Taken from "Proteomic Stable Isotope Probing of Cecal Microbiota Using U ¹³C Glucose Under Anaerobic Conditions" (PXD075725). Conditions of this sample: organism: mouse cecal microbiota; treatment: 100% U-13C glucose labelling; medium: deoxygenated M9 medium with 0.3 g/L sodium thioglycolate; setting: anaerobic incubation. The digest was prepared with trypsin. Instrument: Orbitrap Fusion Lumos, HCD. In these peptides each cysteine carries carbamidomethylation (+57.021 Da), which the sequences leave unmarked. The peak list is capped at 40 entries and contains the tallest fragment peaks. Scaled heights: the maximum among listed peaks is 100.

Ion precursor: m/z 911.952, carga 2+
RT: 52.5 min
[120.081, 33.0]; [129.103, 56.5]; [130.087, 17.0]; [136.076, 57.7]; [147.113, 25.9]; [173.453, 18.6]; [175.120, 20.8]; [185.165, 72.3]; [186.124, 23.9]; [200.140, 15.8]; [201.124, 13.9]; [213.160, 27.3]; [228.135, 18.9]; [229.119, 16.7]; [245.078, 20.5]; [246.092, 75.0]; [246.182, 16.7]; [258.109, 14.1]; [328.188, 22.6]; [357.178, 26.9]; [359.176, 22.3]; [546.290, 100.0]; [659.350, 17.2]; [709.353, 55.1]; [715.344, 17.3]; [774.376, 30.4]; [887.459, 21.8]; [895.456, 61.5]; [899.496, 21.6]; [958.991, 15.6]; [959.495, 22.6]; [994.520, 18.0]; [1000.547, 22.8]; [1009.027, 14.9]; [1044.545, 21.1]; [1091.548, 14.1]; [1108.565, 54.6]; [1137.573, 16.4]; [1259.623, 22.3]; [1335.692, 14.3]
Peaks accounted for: 147.113 [y1 +K], 546.290 [y5], 709.353 [y6 +Y], 895.456 [y8 +SV], 994.520 [y9 +V], 1108.565 [y10 +N], 1335.692 [y12 +NI], 246.092 [b2 +MN], 359.176 [b3 +I], 715.344 [b6 +ENI], 129.103 [y1-H2O], 130.087 [y1-NH3], 1091.548 [y10-NH3], 659.350 [y12-H2O(2+)], 1259.623 [b11-H2O], 200.140 [internal NI-CO], 228.135 [internal NI], 357.178 [internal NIE], 136.076 [imm(Y)]
Candidate peptides:
- MNIENINVSVYPNSTK [confident]
Mods: none
Bond coverage: 9 of 15
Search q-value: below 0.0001
Precursor neutral mass: 1821.889 Da
Residues the ladder does not order: M1-N2, N5-I6, S9-V10, P12-T15